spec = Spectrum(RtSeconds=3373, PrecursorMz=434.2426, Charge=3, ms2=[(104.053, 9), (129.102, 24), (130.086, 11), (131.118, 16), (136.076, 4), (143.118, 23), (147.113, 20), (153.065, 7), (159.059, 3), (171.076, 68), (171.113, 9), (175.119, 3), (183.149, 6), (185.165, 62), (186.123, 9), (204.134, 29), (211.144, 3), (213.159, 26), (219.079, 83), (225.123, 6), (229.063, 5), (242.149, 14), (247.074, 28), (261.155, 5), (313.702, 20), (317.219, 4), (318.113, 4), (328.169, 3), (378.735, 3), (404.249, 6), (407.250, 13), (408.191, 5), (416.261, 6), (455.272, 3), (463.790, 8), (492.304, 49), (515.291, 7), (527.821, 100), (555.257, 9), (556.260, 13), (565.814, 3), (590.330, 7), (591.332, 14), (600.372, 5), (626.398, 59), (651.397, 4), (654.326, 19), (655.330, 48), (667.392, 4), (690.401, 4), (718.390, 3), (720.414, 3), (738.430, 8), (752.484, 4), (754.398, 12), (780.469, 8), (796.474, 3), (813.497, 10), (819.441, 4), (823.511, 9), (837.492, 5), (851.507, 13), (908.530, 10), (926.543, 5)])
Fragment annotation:
y1 147.113
y2 204.134
y3 317.219
y4 404.249
y6 600.372
y7++ 378.735
y8 813.497
y8++ 407.250
y9++ 463.790
y10++ 492.304
y11++ 527.821
b2 247.074
b3 318.113
y1-H2O 129.102
y1-NH3 130.086
y2-H2O 186.123
y8-NH3 796.474
b2-H2O 229.063
a2 219.079
internal AGI 242.149
imm M 104.053
Peptide: DMAGIGRPVSLGK
Conf.: 90%
Also possible: n/a
Mods: none
Monoisotopic mass: 1299.6969 Da
Intensity explained: 44%
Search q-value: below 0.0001
Residues the ladder does not order: D1-M2, P8-V9

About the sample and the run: The proteins underwent trypsin digestion. Spectra from Orbitrap Exploris 480, fragmentation method HCD.